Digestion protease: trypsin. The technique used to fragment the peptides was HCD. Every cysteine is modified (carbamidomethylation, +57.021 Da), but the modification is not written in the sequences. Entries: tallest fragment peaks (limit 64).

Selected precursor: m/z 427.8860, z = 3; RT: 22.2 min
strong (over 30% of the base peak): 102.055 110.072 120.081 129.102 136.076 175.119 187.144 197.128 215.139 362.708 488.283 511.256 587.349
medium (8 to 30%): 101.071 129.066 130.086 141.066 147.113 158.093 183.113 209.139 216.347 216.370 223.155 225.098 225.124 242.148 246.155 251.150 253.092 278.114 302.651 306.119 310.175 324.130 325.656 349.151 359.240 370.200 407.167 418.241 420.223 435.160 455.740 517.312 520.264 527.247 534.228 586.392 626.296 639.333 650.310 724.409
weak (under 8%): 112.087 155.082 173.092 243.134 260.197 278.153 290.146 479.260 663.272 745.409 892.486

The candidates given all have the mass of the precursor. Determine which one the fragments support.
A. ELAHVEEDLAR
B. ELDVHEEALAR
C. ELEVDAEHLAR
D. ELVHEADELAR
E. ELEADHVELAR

Best fit: E

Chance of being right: 99%
Annotated peaks: y1 = 175.119; y2 = 246.155; y3 = 359.240; y4 = 488.283; y5 = 587.349; y6 = 724.409; y6^2 = 362.708; y7^2 = 420.223; y8^2 = 455.740; y9^2 = 520.264; b2 = 243.134; y1-NH3 = 158.093; y9-H2O^2 = 511.256; b2-H2O = 225.124; a1 = 102.055; a2 = 215.139; int DH-CO = 225.098; int DH = 253.092; int ADH = 324.130; int HVEL = 479.260; imm H = 110.072; imm R-NH3 = 112.087